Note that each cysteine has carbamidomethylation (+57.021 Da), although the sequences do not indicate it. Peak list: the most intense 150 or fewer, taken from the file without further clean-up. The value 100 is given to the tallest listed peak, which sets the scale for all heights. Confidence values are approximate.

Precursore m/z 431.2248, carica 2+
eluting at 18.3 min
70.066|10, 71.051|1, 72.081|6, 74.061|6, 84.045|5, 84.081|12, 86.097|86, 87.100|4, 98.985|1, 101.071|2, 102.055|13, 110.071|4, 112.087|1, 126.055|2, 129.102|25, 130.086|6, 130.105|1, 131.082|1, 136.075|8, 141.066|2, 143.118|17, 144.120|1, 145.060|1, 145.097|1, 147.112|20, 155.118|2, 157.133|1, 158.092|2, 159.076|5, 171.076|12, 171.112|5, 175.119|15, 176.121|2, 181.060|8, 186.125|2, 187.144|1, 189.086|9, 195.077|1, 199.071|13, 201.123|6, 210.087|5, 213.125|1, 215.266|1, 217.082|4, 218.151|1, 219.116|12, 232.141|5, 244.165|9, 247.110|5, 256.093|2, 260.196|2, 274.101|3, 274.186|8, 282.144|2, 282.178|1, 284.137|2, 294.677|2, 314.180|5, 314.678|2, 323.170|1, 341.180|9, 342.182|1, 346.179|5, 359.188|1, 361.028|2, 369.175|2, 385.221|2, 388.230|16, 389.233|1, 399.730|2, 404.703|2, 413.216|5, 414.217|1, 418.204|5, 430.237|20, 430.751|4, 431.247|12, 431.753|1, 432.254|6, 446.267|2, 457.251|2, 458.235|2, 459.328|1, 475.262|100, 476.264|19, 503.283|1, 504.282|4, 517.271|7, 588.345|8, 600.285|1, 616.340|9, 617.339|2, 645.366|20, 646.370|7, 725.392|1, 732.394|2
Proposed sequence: ESGLSNVR (0.99)
Precursor mass error: -0.2 ppm | Explained intensity: 57% | Measured neutral mass: 860.435 Da
Annotation:
175.119  y1
274.186  y2
388.230  y3
475.262  y4
588.345  y5
294.677  y5++
645.366  y6
732.394  y7
217.082  b2
274.101  b3
158.092  y1-NH3
457.251  y4-H2O
458.235  y4-NH3
314.180  y6-H2O++
199.071  b2-H2O
256.093  b3-H2O
369.175  b4-H2O
102.055  a1
189.086  a2
143.118  int GL-CO
145.060  int SG
171.112  int GL
201.123  int LS
72.081  imm(V)
84.045  imm(E-H2O)
86.097  imm(L/I)
112.087  imm(R-NH3)
87.100  imm(L/I) iso1
144.120  int GL-CO iso1
176.121  y1 iso1
389.233  y3 iso1
476.264  y4 iso1
646.370  y6 iso1
Further peaks fit a co-eluting peptide: M[+15.9949]VVVGEGR (2+, m/z 431.73): y2 232.141, b2 247.110, b3 346.179, y4 418.204, y5 517.271, y6 616.340

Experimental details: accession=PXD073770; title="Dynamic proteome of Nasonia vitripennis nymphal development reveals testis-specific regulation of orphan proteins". Species of origin: Nasonia vitripennis. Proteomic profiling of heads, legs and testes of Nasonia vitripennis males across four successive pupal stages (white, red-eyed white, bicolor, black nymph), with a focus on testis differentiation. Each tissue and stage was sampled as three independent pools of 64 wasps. Peptides were generated by digestion with trypsin. Recorded on Q Exactive HF.